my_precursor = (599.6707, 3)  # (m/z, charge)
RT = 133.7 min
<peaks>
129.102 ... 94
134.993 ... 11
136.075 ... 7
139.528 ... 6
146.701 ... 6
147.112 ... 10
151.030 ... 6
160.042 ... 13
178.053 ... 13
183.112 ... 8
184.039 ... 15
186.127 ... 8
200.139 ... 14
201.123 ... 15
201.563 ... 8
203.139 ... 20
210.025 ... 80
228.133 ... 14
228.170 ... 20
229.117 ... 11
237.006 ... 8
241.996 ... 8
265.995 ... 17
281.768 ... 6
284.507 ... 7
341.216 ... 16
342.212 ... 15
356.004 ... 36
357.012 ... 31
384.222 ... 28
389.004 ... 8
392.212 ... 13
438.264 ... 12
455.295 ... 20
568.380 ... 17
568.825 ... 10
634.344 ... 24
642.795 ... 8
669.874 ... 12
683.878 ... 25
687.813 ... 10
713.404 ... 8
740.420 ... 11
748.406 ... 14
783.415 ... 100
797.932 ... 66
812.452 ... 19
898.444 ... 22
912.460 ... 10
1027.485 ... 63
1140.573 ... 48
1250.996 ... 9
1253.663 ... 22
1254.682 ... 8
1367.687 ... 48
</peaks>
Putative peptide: VKNLIEDPARMVLDLA, confident
Mods: none
Precursor mass error: +2.0 ppm
Matched intensity: 23%
Bonds covered: 10 of 15
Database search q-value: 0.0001
Fragment annotation:
* 203.139 = y2
* 228.170 = b2
* 342.212 = b3
* 455.295 = b4
* 568.380 = b5
* 812.452 = b7
* 568.825 = b10(2+)
* 634.344 = b11(2+)
* 683.878 = b12(2+)
* 740.420 = b13(2+)
* 797.932 = b14(2+)
* 341.216 = NLI internal

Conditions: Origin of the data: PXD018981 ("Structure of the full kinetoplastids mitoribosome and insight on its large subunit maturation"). Species in the dataset: Leishmania tarentolae and Trypanosoma cruzi cruzi. The protease here was trypsin. Which instrument? Q Exactive.